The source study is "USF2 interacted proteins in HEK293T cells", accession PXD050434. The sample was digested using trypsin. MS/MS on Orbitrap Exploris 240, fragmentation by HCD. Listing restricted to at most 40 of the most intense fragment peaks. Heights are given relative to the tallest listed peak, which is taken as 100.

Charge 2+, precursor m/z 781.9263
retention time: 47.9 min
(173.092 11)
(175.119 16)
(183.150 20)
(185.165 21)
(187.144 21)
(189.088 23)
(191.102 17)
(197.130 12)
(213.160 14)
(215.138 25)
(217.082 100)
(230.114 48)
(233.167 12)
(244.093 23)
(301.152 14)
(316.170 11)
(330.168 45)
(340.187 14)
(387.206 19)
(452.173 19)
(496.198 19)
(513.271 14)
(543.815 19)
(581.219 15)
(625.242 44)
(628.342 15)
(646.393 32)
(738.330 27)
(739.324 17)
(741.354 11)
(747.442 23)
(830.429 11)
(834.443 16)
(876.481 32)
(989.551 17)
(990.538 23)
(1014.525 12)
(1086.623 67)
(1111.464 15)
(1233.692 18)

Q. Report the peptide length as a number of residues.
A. Number of residues: 14.

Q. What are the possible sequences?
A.
- SEIFPLETPAFAIK [99%]

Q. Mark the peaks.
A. 189.088 a(2), 217.082 b(2), 330.168 b(3), 340.187 int PLE, 387.206 int PAFA, 543.815 y(10)++, 646.393 y(6), 747.442 y(7), 876.481 y(8), 1014.525 b(9), 1086.623 y(10), 1233.692 y(11)

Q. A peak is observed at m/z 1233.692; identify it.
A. The peak at m/z 1233.692 comes from y(11), that is, the last 11 residues (FPLETPAFAIK), charge 1+.

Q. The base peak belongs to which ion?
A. The identity of the m/z 217.082 peak is b(2): the first 2 residues (SE), charge 1+.

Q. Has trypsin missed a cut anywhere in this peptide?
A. None.

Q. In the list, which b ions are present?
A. b2, b3 and b9.